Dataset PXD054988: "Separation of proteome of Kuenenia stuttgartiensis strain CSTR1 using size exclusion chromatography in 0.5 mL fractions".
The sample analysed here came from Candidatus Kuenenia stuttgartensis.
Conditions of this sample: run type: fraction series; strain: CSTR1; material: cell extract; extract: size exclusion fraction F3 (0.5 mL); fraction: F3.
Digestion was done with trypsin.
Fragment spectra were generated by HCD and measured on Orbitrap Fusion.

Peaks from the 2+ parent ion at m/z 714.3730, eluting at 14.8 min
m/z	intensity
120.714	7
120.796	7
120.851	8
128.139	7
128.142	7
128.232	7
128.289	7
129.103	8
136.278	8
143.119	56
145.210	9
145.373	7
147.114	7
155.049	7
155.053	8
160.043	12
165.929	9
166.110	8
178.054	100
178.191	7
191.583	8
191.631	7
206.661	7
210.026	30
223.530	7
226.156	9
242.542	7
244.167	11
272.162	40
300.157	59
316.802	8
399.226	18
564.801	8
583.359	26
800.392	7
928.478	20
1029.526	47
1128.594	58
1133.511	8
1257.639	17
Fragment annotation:
y1 +K: 147.11
y2 +P: 244.17
y5 +PKN: 583.36
y8 +SEE: 928.48
y9 +T: 1029.53
y10 +V: 1128.59
y10(2+): 564.80
y11 +E: 1257.64
b2 +[Carbamidomethyl]-IE: 300.16
b3 +V: 399.23
y1-18: 129.10
y2-18: 226.16
a1: 143.12
a2: 272.16
Proposed sequence: [Carbamidomethyl]-IEVTSEEPKNPK
Conf.: favoured, 65%